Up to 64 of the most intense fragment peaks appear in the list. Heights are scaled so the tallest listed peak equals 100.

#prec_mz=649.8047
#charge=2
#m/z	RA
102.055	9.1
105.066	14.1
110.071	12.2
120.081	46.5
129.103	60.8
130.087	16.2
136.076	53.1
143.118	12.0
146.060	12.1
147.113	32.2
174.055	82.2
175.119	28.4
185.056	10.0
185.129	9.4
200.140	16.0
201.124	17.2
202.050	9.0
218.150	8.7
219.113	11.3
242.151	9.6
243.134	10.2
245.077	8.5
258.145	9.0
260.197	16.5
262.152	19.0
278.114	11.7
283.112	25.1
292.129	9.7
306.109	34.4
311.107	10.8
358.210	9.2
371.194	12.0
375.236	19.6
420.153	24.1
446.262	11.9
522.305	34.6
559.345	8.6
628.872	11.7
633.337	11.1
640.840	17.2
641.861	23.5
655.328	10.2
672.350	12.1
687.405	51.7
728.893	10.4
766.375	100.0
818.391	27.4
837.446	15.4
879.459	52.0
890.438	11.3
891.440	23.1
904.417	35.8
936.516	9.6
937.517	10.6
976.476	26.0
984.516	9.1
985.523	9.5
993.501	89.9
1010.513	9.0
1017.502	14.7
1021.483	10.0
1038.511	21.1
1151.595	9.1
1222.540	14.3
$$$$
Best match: not identified
Measured neutral mass: 1297.595 Da

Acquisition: Source species: Borreliella burgdorferi. Sample details: run type: fraction series; strain: B31-5A4; extract: total proteome, high pH reversed-phase fractionation; fraction: fraction 4.